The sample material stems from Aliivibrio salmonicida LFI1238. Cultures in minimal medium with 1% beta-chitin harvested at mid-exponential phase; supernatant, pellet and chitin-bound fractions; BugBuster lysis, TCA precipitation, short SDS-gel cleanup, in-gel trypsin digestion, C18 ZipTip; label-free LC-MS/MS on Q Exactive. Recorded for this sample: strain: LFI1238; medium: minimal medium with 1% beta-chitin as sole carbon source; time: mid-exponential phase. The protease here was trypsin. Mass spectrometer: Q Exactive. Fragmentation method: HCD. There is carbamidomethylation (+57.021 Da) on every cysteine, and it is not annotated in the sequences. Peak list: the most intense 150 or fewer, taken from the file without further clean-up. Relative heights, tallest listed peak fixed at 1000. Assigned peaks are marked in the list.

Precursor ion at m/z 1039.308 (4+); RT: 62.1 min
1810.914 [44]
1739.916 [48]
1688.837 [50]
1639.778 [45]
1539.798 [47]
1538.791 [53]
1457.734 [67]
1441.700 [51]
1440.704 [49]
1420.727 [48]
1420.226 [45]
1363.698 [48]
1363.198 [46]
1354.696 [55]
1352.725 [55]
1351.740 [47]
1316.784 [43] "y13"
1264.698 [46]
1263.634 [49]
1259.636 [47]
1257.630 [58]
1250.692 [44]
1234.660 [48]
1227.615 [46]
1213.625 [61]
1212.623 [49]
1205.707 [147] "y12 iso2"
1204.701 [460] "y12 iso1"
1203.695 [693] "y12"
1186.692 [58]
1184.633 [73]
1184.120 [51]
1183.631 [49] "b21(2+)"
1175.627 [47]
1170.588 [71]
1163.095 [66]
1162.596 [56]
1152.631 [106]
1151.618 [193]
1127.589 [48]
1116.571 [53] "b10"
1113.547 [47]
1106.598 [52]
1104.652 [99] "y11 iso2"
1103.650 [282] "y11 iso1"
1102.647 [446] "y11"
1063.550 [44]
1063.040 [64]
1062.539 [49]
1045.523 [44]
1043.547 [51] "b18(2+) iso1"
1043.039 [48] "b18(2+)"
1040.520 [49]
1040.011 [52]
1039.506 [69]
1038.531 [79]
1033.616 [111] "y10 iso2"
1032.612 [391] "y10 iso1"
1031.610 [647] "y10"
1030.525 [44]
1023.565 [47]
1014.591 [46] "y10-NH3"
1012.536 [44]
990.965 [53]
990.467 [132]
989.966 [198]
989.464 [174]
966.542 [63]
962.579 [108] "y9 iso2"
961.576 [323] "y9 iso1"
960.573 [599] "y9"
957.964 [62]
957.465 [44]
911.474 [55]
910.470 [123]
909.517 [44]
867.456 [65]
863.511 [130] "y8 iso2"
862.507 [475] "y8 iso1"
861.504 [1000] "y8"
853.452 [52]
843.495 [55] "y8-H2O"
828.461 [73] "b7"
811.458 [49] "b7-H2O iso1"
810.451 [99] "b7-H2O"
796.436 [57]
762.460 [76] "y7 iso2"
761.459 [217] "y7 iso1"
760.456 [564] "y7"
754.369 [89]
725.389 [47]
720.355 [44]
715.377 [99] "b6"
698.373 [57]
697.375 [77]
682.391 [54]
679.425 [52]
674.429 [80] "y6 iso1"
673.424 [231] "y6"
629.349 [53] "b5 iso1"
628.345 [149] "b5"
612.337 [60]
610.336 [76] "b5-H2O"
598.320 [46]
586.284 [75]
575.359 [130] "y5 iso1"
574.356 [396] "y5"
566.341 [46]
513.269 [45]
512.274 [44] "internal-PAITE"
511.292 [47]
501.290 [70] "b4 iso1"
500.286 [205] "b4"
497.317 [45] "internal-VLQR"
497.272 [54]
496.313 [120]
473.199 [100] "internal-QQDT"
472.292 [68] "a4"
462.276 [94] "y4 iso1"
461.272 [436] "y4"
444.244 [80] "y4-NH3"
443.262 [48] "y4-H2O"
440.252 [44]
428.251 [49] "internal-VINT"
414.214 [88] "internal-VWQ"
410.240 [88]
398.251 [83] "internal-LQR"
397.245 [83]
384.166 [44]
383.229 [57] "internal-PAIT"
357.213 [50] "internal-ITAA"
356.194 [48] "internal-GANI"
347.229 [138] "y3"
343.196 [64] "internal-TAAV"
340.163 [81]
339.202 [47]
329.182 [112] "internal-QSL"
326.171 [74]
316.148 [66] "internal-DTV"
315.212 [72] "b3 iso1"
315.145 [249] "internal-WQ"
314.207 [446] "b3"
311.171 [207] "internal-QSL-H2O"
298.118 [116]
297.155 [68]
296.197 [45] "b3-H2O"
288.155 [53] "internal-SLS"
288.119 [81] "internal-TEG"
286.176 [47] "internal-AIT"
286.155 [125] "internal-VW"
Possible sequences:
1. TLVWQSLSNSQQDTVLQRPAITEGANITAAVTSVINTVK (confidence 99%)
Modified residues: none
Molecular formula: C180H301N51O61
Taxon: Aliivibrio salmonicida
Observed mass: 4153.203 Da
Order not shown by the fragments: T1-V3, S8-S10, Q11-R18, P19-I21, T22-N26, T37-K39